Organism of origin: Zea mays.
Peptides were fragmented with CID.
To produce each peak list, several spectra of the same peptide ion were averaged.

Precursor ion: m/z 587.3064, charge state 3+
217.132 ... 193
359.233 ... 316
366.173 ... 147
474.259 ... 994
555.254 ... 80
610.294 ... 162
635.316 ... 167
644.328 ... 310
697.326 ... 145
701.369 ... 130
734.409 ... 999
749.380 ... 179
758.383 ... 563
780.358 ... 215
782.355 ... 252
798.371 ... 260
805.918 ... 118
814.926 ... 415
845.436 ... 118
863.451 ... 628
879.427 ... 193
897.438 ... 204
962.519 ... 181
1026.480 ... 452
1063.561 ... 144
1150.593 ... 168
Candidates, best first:
- MIDIHSTVEFLDALR - near certain, 99%
Identified fragments:
217.132 ... 193 a2
359.233 ... 316 y3
366.173 ... 147 DIH internal
474.259 ... 994 y4
555.254 ... 80 ?
610.294 ... 162 b5
635.316 ... 167 ?
644.328 ... 310 y11^2
697.326 ... 145 b6
701.369 ... 130 ?
734.409 ... 999 y6
749.380 ... 179 y13-H2O^2
758.383 ... 563 y13^2
780.358 ... 215 b7-H2O
782.355 ... 252 ?
798.371 ... 260 b7
805.918 ... 118 y14-H2O^2
814.926 ... 415 y14^2
845.436 ... 118 y7-H2O
863.451 ... 628 y7
879.427 ... 193 b8-H2O
897.438 ... 204 b8
962.519 ... 181 y8
1026.480 ... 452 b9
1063.561 ... 144 y9
1150.593 ... 168 y10